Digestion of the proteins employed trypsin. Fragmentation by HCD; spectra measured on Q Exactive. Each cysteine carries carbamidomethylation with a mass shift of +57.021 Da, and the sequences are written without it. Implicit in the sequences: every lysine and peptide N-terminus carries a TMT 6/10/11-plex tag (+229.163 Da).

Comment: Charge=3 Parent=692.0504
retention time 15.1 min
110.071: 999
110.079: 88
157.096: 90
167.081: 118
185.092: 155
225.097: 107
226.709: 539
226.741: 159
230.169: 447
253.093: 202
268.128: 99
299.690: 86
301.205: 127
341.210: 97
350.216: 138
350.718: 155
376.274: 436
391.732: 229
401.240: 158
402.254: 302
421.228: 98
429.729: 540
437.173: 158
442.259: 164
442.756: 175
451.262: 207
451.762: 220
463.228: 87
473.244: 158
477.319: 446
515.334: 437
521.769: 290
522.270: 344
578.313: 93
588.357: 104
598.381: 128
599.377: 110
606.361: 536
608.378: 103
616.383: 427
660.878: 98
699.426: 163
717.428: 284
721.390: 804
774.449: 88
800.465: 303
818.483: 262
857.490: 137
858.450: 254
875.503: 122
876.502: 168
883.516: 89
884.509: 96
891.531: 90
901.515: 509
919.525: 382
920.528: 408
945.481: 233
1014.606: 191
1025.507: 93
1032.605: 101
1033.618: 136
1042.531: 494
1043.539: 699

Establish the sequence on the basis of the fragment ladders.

A precursor at m/z 692.0504 with charge 3+ means a neutral mass of 2073.129 Da.

Here is the y series, read from the C-terminus and starting from water plus a proton (19.018):
y1 376.274: +357.256 = K(+229.16)
y2 477.319: +101.045 = T
y3 606.361: +129.042 = E
y4 721.390: +115.029 = D
y5 858.450: +137.060 = H
y6 945.481: +87.031 = S
y7 1042.531: +97.050 = P
Subtract the last y ion from the whole peptide (MH+): 1031.61 = an unread stretch

b ladder as read from the N-terminus, with a proton (1.007) as the base:
b1 301.205: +300.198 = A with the terminal +229.16
b2 402.254: +101.049 = T
b3 515.334: +113.080 = L/I
b4 616.383: +101.049 = T
b5 717.428: +101.045 = T
b6 818.483: +101.055 = T
b7 919.525: +101.042 = T
b8 1032.605: +113.080 = L/I

Match: ATITTTTLPSHDETK, calculated mass 2073.136 Da. These steps cannot tell L from I.

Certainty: firm
Ion assignments:
m/z 110.07: immonium H
m/z 721.39: y4
m/z 429.73: y5^2+
m/z 606.36: y3
m/z 901.52: b7-18
m/z 1042.53: y7
m/z 230.17: whole tag
m/z 477.32: y2
m/z 515.33: b3
m/z 376.27: y1
m/z 616.38: b4
m/z 920.53: b7 isotope
m/z 919.53: b7
m/z 522.27: y7^2+ isotope
m/z 800.47: b6-18
m/z 402.25: b2
m/z 521.77: y7^2+
m/z 717.43: b5
m/z 818.48: b6
m/z 858.45: y5
m/z 945.48: y6
m/z 253.09: int. HD
m/z 1014.61: b8-18
m/z 699.43: b5-18
m/z 437.17: int. PSHD
m/z 473.24: y6^2+
m/z 185.09: int. PS
m/z 598.38: b4-18
m/z 301.21: b1
m/z 167.08: int. PS-18
m/z 225.10: int. SH
m/z 588.36: y3-18
m/z 1032.61: b8
m/z 578.31: y8^2+
m/z 1025.51: y7-17
m/z 157.10: int. PS-28
m/z 891.53: a7